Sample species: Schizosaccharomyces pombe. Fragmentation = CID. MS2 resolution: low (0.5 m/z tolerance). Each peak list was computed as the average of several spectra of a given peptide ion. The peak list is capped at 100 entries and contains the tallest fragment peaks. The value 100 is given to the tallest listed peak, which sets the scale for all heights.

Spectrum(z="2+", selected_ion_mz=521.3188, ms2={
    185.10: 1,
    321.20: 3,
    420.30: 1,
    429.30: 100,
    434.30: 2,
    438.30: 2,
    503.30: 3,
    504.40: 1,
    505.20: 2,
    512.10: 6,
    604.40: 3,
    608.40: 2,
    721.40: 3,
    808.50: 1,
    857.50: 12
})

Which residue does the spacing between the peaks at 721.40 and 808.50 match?
They sit 87.10 apart, and that matches serine (S) (residue mass 87.03).

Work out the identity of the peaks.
{"434.30": "y4+", "505.20": "y5+", "604.40": "y6+", "857.50": "y9+", "429.30": "y9++", "185.10": "b2+", "438.30": "b5+", "608.40": "b7+", "721.40": "b8+", "808.50": "b9+", "420.30": "b5-H2O+"}

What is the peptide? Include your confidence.
* ALPGVVALSSK | secure

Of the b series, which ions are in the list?
b2, b5, b7, b8 and b9.